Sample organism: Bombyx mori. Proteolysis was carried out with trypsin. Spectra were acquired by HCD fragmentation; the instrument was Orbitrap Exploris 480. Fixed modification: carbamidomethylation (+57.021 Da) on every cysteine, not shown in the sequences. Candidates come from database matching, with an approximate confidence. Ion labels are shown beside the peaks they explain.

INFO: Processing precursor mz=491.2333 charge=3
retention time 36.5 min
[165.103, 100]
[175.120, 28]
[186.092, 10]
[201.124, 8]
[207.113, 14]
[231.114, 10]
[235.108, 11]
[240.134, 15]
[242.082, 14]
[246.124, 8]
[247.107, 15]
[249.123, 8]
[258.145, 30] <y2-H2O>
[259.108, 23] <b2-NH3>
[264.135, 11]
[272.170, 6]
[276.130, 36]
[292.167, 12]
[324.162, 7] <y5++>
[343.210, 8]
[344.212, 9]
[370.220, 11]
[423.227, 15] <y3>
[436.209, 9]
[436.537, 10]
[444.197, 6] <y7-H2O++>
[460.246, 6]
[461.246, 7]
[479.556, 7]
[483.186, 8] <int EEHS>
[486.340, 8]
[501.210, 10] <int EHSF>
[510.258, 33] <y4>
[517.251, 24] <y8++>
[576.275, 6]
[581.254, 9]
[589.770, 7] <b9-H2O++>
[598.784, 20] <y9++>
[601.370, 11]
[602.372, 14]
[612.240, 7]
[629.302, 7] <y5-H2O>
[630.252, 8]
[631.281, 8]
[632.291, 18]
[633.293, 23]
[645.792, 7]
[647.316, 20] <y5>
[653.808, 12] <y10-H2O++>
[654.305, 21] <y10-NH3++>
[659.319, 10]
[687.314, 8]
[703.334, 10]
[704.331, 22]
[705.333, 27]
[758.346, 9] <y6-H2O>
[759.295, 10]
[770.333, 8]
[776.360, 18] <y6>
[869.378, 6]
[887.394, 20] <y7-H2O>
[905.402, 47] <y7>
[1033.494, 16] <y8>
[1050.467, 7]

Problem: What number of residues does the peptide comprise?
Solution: 11 residues.

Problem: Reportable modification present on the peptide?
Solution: None to report.

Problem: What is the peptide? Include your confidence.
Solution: FQYKEEHSFEK
Confidence in the match: almost certain, 99%
Other contenders: none

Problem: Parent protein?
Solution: Autophagy related protein Atg8 (692938, Q2F5R5), residues 3 to 13.

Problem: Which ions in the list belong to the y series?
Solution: y3, y4, y5, y6, y7, y8 and y9.

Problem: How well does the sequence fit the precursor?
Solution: Using the theoretical m/z of 491.2333, one obtains an error of +0.1 ppm.